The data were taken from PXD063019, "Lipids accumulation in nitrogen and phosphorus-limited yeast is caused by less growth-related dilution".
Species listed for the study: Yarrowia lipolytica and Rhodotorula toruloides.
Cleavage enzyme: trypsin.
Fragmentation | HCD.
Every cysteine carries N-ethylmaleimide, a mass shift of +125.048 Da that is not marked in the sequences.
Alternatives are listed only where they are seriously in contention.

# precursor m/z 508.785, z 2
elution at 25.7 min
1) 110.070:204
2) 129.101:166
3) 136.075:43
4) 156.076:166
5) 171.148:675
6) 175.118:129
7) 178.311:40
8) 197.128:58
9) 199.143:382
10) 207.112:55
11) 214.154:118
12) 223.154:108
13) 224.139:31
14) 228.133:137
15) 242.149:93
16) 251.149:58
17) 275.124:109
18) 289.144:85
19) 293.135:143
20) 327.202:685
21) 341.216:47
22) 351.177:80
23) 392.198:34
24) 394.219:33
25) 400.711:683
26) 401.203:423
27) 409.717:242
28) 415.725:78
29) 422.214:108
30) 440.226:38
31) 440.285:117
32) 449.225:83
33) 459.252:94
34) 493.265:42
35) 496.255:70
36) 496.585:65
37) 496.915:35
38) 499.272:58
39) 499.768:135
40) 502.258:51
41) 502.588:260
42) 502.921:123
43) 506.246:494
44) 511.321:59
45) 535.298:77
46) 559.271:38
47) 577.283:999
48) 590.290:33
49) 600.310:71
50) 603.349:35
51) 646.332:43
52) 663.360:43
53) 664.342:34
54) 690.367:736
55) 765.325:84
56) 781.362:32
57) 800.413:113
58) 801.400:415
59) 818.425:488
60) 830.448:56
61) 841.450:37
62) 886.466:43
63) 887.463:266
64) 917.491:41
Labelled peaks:
| m/z | ion |
|---|---|
| 156.076 | y1 +H |
| 293.135 | y2 +H |
| 392.198 | y3 +V |
| 449.225 | y4 +G |
| 506.246 | y5 +G |
| 577.283 | y6 +A |
| 289.144 | y6(2+) |
| 690.367 | y7 +I |
| 818.425 | y8 +Q |
| 409.717 | y8(2+) |
| 917.491 | y9 +V |
| 459.252 | y9(2+) |
| 199.143 | b2 +VV |
| 327.202 | b3 +Q |
| 440.285 | b4 +I |
| 511.321 | b5 +A |
| 275.124 | y2-H2O |
| 801.400 | y8-NH3 |
| 401.203 | y8-NH3(2+) |
| 171.148 | a2 |
| 214.154 | internal QI-CO |
| 228.133 | internal VQ |
| 242.149 | internal QI |
| 341.216 | internal VQI |
| 351.177 | internal GGVH |
| 110.070 | H immonium |
Call: VVQIAGGVHH (99%)
Modified residues: none
Share of listed intensity explained: 67%
Bond coverage: 9 of 9
Measured neutral mass: 1015.555 Da
Peptide ends: one end was not made by the enzyme
Stretches of unproven order: none